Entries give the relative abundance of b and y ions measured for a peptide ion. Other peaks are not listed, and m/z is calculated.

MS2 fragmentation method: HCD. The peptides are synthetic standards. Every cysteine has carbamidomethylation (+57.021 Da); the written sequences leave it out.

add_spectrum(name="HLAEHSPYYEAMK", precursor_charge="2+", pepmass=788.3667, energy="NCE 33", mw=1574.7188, peakList={
    1325.583: (12, "y11"),
    988.444: (12, "y8"),
    901.412: (27, "y7"),
    772.374: (10, "b7"),
    675.321: (16, "b6"),
    649.794: (8, "b11^2"),
    641.296: (10, "y5"),
    614.275: (9, "b10^2"),
    588.289: (14, "b5"),
    549.754: (9, "b9^2"),
    478.233: (8, "y4"),
    468.222: (12, "b8^2"),
    451.230: (14, "b4"),
    349.190: (22, "y3"),
    322.187: (13, "b3"),
    278.153: (22, "y2"),
    251.150: (100, "b2"),
    147.113: (38, "y1")
})

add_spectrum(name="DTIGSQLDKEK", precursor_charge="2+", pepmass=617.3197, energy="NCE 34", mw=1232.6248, peakList={
    760.420: (38, "y6"),
    632.361: (56, "y5"),
    519.277: (87, "y4"),
    404.250: (17, "y3"),
    330.166: (9, "b3"),
    276.155: (16, "y2"),
    217.082: (11, "b2"),
    147.113: (100, "y1")
})

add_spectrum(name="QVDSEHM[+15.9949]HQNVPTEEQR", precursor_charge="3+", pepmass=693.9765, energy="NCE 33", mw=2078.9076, peakList={
    1237.592: (4, "y10"),
    1100.533: (7, "y9"),
    976.432: (2, "y16^2"),
    972.474: (14, "y8"),
    926.898: (12, "y15^2"),
    869.384: (2, "y14^2"),
    858.432: (7, "y7"),
    761.347: (5, "y12^2"),
    759.363: (100, "y6"),
    692.817: (2, "y11^2"),
    662.310: (8, "y5"),
    661.283: (8, "b11^2"),
    619.300: (4, "y10^2"),
    611.749: (5, "b10^2"),
    561.263: (3, "y4"),
    554.727: (1, "b9^2"),
    490.698: (4, "b8^2"),
    432.220: (3, "y3"),
    380.185: (11, "y6^2"),
    303.178: (10, "y2"),
    228.134: (3, "b2"),
    175.119: (4, "y1")
})

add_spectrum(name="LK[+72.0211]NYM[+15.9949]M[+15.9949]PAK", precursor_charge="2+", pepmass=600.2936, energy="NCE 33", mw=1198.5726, peakList={
    1086.496: (13, "y8"),
    886.380: (100, "y7"),
    885.384: (6, "b6"),
    772.337: (29, "y6"),
    738.349: (11, "b5"),
    609.273: (18, "y5"),
    543.752: (18, "y8^2"),
    462.238: (19, "y4"),
    428.250: (22, "b3"),
    315.203: (58, "y3"),
    314.207: (71, "b2"),
    218.150: (19, "y2"),
    147.113: (45, "y1")
})

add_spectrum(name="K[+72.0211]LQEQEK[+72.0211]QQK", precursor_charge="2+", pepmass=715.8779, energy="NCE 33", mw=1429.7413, peakList={
    1230.632: (31, "y9"),
    1117.548: (100, "y8"),
    989.490: (77, "y7"),
    860.447: (45, "y6"),
    828.410: (6, "b6"),
    732.389: (38, "y5"),
    603.346: (56, "y4"),
    571.309: (10, "b4"),
    442.266: (41, "b3"),
    403.230: (24, "y3"),
    314.207: (70, "b2"),
    275.171: (17, "y2"),
    147.113: (24, "y1")
})

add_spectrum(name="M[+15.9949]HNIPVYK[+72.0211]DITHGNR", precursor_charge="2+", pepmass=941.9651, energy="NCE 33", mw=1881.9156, peakList={
    1598.828: (11, "y13"),
    1484.786: (12, "y12"),
    1371.702: (100, "y11"),
    1274.649: (4, "y10"),
    1175.580: (9, "y9"),
    1012.517: (5, "y8"),
    812.401: (7, "y7"),
    697.374: (12, "y6"),
    686.354: (4, "y11^2"),
    584.290: (6, "y5"),
    512.229: (18, "b4"),
    483.242: (3, "y4"),
    399.145: (39, "b3"),
    346.183: (5, "y3"),
    285.102: (31, "b2"),
    175.119: (3, "y1")
})

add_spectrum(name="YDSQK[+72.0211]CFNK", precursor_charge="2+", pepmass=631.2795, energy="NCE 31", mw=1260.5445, peakList={
    896.429: (1, "y6"),
    768.371: (2, "y5"),
    694.304: (7, "b5"),
    494.188: (6, "b4"),
    408.224: (30, "y3"),
    366.130: (17, "b3"),
    279.098: (100, "b2"),
    261.156: (46, "y2"),
    147.113: (54, "y1")
})

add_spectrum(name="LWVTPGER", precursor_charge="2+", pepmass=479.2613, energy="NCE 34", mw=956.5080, peakList={
    844.431: (14, "y7"),
    658.352: (100, "y6"),
    559.283: (38, "y5"),
    458.236: (31, "y4"),
    399.239: (2, "b3"),
    361.183: (1, "y3"),
    300.171: (35, "b2"),
    229.622: (1, "y4^2"),
    175.119: (21, "y1")
})

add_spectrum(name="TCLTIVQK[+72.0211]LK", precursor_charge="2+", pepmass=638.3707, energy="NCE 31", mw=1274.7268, peakList={
    1014.656: (67, "y8"),
    901.572: (100, "y7"),
    800.524: (38, "y6"),
    687.440: (63, "y5"),
    589.301: (21, "b5"),
    588.372: (24, "y4"),
    476.217: (1, "b4"),
    460.313: (22, "y3"),
    260.197: (7, "y2"),
    147.113: (29, "y1")
})